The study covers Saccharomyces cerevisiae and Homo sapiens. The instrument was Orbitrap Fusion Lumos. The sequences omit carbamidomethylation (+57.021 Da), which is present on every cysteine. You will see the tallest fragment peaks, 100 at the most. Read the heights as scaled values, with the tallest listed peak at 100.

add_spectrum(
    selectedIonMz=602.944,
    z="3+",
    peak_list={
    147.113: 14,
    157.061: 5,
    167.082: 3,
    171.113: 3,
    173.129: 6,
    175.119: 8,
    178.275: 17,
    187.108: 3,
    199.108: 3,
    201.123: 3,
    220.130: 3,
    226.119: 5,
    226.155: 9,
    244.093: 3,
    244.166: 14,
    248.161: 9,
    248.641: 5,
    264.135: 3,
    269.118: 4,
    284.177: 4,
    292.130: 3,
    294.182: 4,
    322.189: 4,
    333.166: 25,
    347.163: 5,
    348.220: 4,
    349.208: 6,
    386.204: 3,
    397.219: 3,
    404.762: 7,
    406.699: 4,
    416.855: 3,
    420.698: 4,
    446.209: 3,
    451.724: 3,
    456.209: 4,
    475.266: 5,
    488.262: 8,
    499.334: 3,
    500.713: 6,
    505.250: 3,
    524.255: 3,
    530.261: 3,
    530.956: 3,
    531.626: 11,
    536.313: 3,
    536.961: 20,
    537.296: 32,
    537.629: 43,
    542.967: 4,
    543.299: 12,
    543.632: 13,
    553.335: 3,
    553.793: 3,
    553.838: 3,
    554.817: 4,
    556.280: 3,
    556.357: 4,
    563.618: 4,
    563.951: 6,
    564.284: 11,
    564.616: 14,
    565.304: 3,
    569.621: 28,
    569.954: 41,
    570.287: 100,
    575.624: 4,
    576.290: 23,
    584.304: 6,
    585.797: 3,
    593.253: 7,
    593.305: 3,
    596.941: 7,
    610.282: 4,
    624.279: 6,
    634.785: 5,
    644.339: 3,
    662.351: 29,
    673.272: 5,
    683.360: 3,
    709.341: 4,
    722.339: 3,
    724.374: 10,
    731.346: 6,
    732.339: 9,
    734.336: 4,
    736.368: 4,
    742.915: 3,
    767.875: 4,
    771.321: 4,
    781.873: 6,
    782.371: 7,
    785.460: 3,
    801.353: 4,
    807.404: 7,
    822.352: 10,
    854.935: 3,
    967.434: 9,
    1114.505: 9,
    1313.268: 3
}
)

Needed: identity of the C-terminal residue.
The residue is lysine (K).

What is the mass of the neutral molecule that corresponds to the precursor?
With 1.00728 as the proton mass, (m/z − 1.00728) × 3 = 1805.810 Da.

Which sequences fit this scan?
RRGS[Phospho]GVFCANCLTTK, probability 99%

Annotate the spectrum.
570.29 is prec-H3PO4(3+), 147.11 is y1, 1114.51 is y9, 967.43 is y8, 248.16 is y2, 807.40 is y7, 593.25 is b10(2+), 782.37 is b14-H3PO4(2+)+i, 596.94 is prec-H2O(3+), 500.71 is b8(2+), 349.21 is y3, 781.87 is b14-H3PO4(2+), 731.35 is b13-H3PO4(2+), 624.28 is b11-H3PO4(2+), 248.64 is b5-H3PO4(2+), 673.27 is b11(2+), 347.16 is b6(2+), 420.70 is b7(2+), 269.12 is b4(2+), 736.37 is y6, 451.72 is b8-H3PO4(2+), 220.13 is b4-H3PO4(2+)